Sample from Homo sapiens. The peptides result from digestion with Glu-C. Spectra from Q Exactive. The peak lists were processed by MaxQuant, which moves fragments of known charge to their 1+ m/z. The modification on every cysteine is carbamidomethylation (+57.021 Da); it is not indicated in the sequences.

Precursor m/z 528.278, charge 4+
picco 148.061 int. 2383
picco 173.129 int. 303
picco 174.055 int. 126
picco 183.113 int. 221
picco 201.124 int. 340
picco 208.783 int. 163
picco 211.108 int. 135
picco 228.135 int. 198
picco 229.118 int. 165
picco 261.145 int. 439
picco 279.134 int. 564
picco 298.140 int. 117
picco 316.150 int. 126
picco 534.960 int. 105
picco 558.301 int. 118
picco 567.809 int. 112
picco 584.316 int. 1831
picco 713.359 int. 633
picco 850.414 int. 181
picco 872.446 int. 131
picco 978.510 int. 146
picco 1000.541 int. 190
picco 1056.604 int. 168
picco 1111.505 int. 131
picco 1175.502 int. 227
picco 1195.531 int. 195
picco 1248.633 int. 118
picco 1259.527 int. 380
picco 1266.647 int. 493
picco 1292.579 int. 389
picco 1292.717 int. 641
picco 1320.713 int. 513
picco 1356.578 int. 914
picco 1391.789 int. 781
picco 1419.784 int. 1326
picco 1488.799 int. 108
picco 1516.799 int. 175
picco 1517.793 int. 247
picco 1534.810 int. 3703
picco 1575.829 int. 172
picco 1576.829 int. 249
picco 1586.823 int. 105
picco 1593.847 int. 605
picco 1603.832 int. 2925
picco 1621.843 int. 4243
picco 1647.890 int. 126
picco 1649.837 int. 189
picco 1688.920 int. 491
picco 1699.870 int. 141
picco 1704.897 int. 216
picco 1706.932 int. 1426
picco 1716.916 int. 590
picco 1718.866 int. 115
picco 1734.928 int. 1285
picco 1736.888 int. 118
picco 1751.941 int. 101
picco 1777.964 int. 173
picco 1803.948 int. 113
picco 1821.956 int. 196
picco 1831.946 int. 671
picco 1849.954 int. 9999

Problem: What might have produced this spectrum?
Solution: RAIAGDEHKRSVVDSLDIE
ID confidence: 99%

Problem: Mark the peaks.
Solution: 148.061 (y1) | 173.129 (int SL-CO) | 183.113 (int SL-H2O) | 201.124 (int SL) | 229.118 (int LD) | 261.145 (y2) | 298.140 (int DSL-H2O) | 316.150 (int DSL) | 567.809 (b10^2) | 584.316 (b6) | 713.359 (b7) | 850.414 (b8) | 978.510 (b9) | 1292.717 (a12) | 1320.713 (b12) | 1391.789 (a13) | 1419.784 (b13) | 1516.799 (b14-H2O) | 1517.793 (b14-NH3) | 1534.810 (b14) | 1593.847 (a15) | 1603.832 (b15-H2O) | 1621.843 (b15) | 1706.932 (a16) | 1716.916 (b16-H2O) | 1734.928 (b16) | 1821.956 (a17) | 1831.946 (b17-H2O) | 1849.954 (b17)

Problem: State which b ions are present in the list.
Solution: b6, b7, b8, b9, b10, b12, b13, b14, b15, b16 and b17.

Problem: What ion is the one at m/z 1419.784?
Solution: m/z 1419.784 is assigned as b13, that is, the first 13 residues (RAIAGDEHKRSVV), charge 1+.

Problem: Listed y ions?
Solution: y1 and y2.

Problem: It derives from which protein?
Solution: Serine/threonine-protein phosphatase 5 (PPP5C, P53041), residues 150 to 168.